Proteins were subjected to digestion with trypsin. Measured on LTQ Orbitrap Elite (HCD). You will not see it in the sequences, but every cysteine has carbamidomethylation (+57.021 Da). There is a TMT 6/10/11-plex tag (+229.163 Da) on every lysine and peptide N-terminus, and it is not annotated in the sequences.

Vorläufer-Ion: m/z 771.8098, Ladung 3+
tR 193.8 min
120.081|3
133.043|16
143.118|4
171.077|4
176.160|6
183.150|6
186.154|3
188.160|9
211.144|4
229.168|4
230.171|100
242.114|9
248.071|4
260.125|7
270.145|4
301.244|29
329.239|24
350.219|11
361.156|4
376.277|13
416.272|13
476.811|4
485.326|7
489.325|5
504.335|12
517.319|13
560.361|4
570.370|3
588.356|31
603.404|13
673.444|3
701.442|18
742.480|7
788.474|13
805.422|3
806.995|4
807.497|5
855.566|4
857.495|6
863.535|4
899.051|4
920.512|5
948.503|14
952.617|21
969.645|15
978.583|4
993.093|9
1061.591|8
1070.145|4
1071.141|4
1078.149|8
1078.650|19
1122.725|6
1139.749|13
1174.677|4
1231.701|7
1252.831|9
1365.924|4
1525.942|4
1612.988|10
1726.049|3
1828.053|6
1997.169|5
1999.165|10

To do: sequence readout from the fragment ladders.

The uncharged mass of the precursor at m/z 771.8098 (3+) is 2312.408 Da.

From a start of water plus a proton (19.018), the y ions read from the C-terminal end:
y1 376.277: +357.259 = K(+229.16)
y2 504.335: +128.058 = Q
y3 603.404: +99.069 = V
y? 969.645: +366.241 = residues left unassigned
y? 1139.749: +170.104 = a gap, perhaps A + V, or G + L/I
y? 1252.831: +113.082 = L/I
y? 1365.924: +113.093 = L/I
y? 1525.942: +160.018 = C(+57.02)
y? 1612.988: +87.046 = S
Gap between the last y ion and the whole peptide (MH+): 700.43 = residues left unassigned

b series, reading in from the N-terminus, initial value a proton (1.007):
b1 329.239: +328.232 = V with the terminal +229.16
b2 416.272: +87.033 = S
b3 517.319: +101.047 = T
b4 588.356: +71.037 = A
b5 701.442: +113.086 = L/I
b6 788.474: +87.032 = S
b7 948.503: +160.029 = C(+57.02)
b8 1061.591: +113.088 = L/I
b9 1174.677: +113.086 = L/I
b10 1231.701: +57.024 = G

Between the cleavages of b 1231.701 and y 969.645, by the precursor mass: 113.08 = L/I

The steps fix VSTALSCLLGL[gap 366.241]VQK, where a mass stands for residues that they leave open. Mass does not tell L from I, so L stands for either.

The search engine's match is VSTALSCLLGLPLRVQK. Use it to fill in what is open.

366.241 Da is PLR, whose residues add up to 366.238.
Total: 2312.402 Da calculated, 2312.408 Da from the precursor.

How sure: 99%
Peak identities: {"133.04": "immonium C(cam)", "183.15": "int(LP-CO)", "211.14": "int(LP)", "230.17": "intact tag", "242.11": "int(STA-H2O)", "248.07": "int(SC)", "260.13": "int(STA)", "301.24": "a1", "329.24": "b1", "361.16": "int(LSC)", "376.28": "y1", "416.27": "b2", "476.81": "y6-NH3++", "485.33": "y6++", "489.33": "a3", "504.34": "y2", "517.32": "b3", "560.36": "a4", "588.36": "b4", "603.40": "y3", "673.44": "a5", "701.44": "b5", "742.48": "y4-NH3", "788.47": "b6", "807.00": "y12++", "807.50": "y12++ iso1", "855.57": "y5-NH3", "863.54": "y13++", "899.05": "y14++", "920.51": "a7", "948.50": "b7", "952.62": "y6-NH3", "969.65": "y6", "993.09": "y16++", "1061.59": "b8", "1122.73": "y8-NH3", "1139.75": "y8", "1174.68": "b9", "1231.70": "b10", "1252.83": "y9", "1365.92": "y10", "1525.94": "y11", "1612.99": "y12", "1726.05": "y13"}